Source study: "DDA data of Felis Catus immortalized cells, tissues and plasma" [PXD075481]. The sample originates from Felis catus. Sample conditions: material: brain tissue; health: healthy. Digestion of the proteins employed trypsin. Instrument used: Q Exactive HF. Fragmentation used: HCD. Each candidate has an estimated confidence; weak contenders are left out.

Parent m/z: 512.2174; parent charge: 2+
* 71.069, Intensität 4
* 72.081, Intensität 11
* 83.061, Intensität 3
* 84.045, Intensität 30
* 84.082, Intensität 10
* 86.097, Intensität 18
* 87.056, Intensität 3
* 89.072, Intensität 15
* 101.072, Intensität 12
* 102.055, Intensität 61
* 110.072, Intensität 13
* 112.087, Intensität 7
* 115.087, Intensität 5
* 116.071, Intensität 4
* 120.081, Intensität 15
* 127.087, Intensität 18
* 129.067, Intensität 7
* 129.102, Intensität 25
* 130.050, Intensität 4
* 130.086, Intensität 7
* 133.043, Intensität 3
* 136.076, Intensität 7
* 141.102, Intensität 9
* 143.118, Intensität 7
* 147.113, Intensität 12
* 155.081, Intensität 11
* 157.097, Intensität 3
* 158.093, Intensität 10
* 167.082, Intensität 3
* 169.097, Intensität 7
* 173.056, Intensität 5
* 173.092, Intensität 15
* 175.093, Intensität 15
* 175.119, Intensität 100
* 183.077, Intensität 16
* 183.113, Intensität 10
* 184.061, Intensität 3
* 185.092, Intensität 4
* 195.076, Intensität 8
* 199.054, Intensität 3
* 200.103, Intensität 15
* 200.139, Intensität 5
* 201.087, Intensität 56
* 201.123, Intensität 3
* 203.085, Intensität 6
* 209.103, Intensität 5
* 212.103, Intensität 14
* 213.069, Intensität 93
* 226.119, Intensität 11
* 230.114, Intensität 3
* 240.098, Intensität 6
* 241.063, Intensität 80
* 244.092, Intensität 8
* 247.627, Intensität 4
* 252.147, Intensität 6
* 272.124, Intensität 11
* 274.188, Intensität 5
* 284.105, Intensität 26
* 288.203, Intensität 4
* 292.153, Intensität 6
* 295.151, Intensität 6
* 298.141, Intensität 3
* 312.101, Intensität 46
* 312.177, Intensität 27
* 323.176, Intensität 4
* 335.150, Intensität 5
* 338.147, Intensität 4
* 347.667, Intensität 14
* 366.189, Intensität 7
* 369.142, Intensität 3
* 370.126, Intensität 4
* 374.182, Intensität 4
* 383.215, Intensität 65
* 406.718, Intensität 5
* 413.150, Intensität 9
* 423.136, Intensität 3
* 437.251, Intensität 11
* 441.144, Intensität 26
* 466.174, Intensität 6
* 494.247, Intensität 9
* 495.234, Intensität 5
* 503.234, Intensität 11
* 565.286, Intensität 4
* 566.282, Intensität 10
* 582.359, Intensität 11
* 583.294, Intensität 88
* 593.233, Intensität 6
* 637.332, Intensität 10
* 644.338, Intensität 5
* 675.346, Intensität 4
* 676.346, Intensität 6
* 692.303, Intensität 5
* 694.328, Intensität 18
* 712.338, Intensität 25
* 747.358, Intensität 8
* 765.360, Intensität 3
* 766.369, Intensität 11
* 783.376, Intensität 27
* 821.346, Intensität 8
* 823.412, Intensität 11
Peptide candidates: {"C[Pyro-carbamidomethyl]PAEAEAHR": "fair, 75%"}
Measured neutral mass: 1022.420 Da
Peak identities:
immonium E-H2O: 84.045
immonium E: 102.055
immonium H: 110.072
immonium R-NH3: 112.087
internal PA-CO: 141.102
y1-NH3+: 158.093
internal PA: 169.097
internal AE-CO: 173.092
y1+: 175.119
internal AE-H2O: 183.077
internal AE: 201.087
internal AH: 209.103
a2+: 213.069
b2+: 241.063
y4-H2O++: 247.627
internal AEA: 272.124
a3+: 284.105
y5++: 292.153
y2-NH3+: 295.151
internal PAE: 298.141
b3+: 312.101
y2+: 312.177
internal EAH: 338.147
y6-H2O++: 347.667
y3-NH3+: 366.189
y3+: 383.215
a4+: 413.150
b4-H2O+: 423.136
b4+: 441.144
y4-H2O+: 494.247
y4-NH3+: 495.234
y5-H2O+: 565.286
y5+: 583.294
y6-H2O+: 694.328
y6+: 712.338
y7-H2O+: 765.360
y7+: 783.376